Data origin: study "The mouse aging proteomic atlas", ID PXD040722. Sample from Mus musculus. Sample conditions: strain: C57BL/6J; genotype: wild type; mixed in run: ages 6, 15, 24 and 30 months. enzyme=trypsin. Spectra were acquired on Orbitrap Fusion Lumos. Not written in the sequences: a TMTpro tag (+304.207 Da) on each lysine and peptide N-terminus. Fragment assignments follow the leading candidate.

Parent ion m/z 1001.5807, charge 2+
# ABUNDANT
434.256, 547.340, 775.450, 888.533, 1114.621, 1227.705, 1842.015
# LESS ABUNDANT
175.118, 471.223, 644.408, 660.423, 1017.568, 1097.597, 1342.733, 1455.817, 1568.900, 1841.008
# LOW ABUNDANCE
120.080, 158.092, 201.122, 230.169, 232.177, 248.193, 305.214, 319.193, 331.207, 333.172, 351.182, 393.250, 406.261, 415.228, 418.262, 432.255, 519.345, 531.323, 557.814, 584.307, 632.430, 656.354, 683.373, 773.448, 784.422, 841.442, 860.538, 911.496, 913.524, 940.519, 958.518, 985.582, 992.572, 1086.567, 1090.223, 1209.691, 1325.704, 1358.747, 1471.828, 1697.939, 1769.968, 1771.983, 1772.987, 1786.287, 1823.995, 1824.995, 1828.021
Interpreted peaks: 175.118 is y1, 331.207 is y3, 432.255 is y4, 531.323 is y5, 644.408 is y6, 773.448 is y7, 1017.568 is y9, 1114.621 is y10, 557.814 is y10++, 1227.705 is y11, 1342.733 is y12, 1455.817 is y13, 1568.900 is y14, 434.256 is b1, 547.340 is b2, 660.423 is b3, 775.450 is b4, 888.533 is b5, 985.582 is b6, 1358.747 is b9, 1471.828 is b10, 1828.021 is b14, 158.092 is y1-NH3, 415.228 is y4-NH3, 1097.597 is y10-NH3, 1209.691 is y11-H2O, 1325.704 is y12-NH3, 406.261 is a1, 519.345 is a2, 632.430 is a3, 860.538 is a5, 992.572 is parent-H2O++, 201.122 is VT internal, 471.223 is PPFE internal, 584.307 is PPFEI internal, 683.373 is PPFEIV internal, 120.080 is imm(F), 305.214 is tag ion
Candidate: ELIDLPPFEIVTGVR (near certain, 99%)
Elemental formula: C87[13C]7H153N19[15N]2O26
Theoretical neutral mass: 2001.1471 Da
Mass error: -0.1 ppm
Explained intensity: 82%
Cleavages seen: 12 of 14
Organism: Mus musculus
Residues the ladder does not order: P7-F8, G13-V14